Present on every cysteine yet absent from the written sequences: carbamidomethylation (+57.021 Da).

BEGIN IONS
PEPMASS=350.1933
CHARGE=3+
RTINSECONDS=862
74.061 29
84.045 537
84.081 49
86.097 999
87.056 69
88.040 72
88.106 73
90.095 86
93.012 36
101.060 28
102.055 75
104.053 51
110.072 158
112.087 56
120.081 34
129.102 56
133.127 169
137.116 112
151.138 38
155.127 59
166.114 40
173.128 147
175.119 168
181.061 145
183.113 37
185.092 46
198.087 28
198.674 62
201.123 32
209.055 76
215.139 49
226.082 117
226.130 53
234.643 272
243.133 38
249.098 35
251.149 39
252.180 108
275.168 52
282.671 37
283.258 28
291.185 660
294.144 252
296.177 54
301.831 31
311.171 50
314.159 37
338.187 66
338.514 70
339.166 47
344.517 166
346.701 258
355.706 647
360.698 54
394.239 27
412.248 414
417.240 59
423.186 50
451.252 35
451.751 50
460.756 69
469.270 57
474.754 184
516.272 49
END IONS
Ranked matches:
1) (pyro)-QNLEIHRR	99%
Chemical formula: C44H73N17O13
Calculated monoisotopic mass: 1047.5574 Da
Protein's organism: Homo sapiens
Marked peaks:
ion	m/z
a1	84.045
immonium L/I	86.097
immonium N	87.056
immonium E	102.055
immonium H	110.072
immonium R-NH3	112.087
y2++	166.114
y1	175.119
a2	198.087
b2-NH3	209.055
internal LE-CO	215.139
b2	226.082
y3-NH3++	226.130
y3++	234.643
internal LE	243.133
internal IH	251.149
y6+++	275.168
y4-NH3++	282.671
y4++	291.185
a3	311.171
b3	339.166
parent-NH3+++	344.517
y5-H2O++	346.701
y5++	355.706
y6++	412.248
y3-NH3	451.252
y7-NH3++	460.756
y7++	469.270

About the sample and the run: The sample was taken from Homo sapiens. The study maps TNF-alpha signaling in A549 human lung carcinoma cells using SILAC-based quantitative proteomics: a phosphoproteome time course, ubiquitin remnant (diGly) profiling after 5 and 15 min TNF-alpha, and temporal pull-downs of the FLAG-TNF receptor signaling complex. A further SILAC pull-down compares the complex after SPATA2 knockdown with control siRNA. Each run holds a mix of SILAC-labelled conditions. Conditions of this sample: strain: A549; material: cells; treatment: TNF-alpha; extract: FLAG-TNF receptor complex pull-down, in-gel digestion; method: SILAC labelling; fraction: 3. Proteolysis: trypsin. The spectra were recorded with HCD fragmentation.